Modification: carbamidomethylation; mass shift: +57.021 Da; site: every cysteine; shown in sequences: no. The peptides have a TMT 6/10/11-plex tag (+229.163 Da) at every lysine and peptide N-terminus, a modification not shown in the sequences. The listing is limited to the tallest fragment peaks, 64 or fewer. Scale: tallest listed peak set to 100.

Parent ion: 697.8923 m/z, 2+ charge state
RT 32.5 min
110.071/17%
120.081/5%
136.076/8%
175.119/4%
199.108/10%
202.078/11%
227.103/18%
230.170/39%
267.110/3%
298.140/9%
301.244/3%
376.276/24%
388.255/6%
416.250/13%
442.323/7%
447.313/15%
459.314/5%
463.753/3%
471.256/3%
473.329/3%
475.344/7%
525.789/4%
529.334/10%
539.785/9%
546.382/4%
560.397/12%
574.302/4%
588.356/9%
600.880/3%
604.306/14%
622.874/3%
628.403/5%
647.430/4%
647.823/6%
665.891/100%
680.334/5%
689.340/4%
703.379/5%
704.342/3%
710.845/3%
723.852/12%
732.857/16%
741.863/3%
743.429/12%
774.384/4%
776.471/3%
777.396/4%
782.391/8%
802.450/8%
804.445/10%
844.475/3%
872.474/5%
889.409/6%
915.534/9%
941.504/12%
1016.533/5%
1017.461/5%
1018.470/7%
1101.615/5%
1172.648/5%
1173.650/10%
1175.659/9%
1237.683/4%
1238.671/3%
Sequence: WIVDEM[Oxidation]K - 55%; alternatively WLVDEM[Oxidation]K - 30%
Mass alone cannot separate the I and L versions.
Precursor neutral mass: 1393.770 Da
Fragment ions (best match): 230.170 whole tag, 376.276 y1+, 388.255 a1+, 416.250 b1+, 459.314 y2-CH4SO+, 529.334 b2+, 588.356 y3-CH4SO+, 628.403 b3+, 665.891 p-CH4SO++, 703.379 y4-CH4SO+, 743.429 b4+, 802.450 y5-CH4SO+, 844.475 a5+, 872.474 b5+, 915.534 y6-CH4SO+

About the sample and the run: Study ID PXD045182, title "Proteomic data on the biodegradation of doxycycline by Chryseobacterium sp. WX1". Sample from Chryseobacterium sp. P567. Sample details: strain: WX1; material: cells; time: 24 h; medium: doxycycline degradation medium. Digestion of the proteins employed trypsin. Mass spectrometer: Orbitrap Exploris 480. Fragmentation method: HCD.